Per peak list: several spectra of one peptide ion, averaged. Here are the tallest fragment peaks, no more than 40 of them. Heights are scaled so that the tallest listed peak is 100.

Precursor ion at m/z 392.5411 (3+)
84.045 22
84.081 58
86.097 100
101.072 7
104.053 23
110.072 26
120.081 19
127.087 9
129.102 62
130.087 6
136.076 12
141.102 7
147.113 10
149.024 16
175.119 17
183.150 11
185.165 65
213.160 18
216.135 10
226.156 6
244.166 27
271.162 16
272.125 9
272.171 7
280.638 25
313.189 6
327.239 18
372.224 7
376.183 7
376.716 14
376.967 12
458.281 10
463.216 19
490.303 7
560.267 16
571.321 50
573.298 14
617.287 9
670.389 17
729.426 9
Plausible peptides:
  KVVMTGPSKDN	99%
Chemical formula: C49H86N14O17S; Monoisotopic mass: 1174.6016 Da; Explained intensity: 26%; Order not fixed by the main ion series: K1-V3, K9-N11
Ion assignments: 84.081 is imm(K-NH3), 104.053 is imm(M), 271.162 is b(5)-H2O^2, 272.125 is y(5)-NH3^2, 280.638 is y(5)^2, 327.239 is b(3), 376.183 is y(3), 458.281 is b(4), 463.216 is y(4), 560.267 is y(5), 617.287 is y(6)

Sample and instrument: Species sampled: Escherichia coli. Fragmentation was carried out by HCD.